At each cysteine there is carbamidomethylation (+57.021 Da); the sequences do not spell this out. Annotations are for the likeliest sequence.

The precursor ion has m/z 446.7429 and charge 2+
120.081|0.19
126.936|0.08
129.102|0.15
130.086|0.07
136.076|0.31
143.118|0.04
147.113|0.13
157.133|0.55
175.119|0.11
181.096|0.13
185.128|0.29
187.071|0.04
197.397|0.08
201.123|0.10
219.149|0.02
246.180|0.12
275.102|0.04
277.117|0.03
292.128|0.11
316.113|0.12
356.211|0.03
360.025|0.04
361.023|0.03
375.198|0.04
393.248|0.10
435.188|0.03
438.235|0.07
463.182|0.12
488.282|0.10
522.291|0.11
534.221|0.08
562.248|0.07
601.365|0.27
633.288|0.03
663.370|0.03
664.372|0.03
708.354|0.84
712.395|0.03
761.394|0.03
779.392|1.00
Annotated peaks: 779.39 y7, 708.35 y6, 157.13 a2, 185.13 b2, 120.08 F immonium, 129.10 y1-18, 147.11 y1, 463.18 int(GEEF), 246.18 y2, 316.11 int(GEE), 522.29 y4, 393.25 y3, 130.09 y1-17, 187.07 int(GE), 277.12 int(EF)
Assignment: IAGEEFVK [99%]
Modified residues: none
Cleavages seen: 6 of 7
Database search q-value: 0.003
Stretches of unproven order: G3-E4

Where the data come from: The digestion used trypsin. Method used for fragmentation: HCD.